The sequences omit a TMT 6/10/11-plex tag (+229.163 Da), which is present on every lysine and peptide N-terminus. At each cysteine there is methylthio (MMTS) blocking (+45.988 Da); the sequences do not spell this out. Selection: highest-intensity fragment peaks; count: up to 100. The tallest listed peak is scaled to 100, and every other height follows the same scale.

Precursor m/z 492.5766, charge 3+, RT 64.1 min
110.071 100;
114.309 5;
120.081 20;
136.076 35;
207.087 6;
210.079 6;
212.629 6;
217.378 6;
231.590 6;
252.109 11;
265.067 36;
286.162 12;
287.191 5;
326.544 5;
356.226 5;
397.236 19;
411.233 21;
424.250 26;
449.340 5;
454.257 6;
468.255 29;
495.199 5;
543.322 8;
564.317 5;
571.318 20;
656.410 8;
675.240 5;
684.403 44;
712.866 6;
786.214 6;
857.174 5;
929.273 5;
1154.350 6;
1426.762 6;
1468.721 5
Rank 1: GHFLHNIYPC
How sure: confident, 99%
Monoisotopic mass: 1474.7053 Da
Mass error: +1.8 ppm
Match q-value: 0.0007
Species: Oryctolagus cuniculus
Neutral mass: 1474.708 Da
Termini: one end was not made by the enzyme
Order not shown by the fragments: I7-Y8, P9-C10
Labelled peaks:
imm H: 110.071
imm F: 120.081
imm Y: 136.076
b2²⁺: 212.629
int. HN: 252.109
y2: 265.067
b3²⁺: 286.162
b1: 287.191
b5²⁺: 411.233
b2: 424.250
b6²⁺: 468.255
a3: 543.322
b3: 571.318
a4: 656.410
b4: 684.403

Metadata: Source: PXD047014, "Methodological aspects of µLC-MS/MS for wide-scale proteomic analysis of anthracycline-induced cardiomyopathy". This sample is of Oryctolagus cuniculus origin. Conditions of this sample: strain: New Zealand White; material: left ventricular myocardium; tmt channels: daunorubicin-treated and saline control, 3 animals each. Digestion: trypsin. Fragmentation was carried out by HCD, with Q Exactive as the instrument.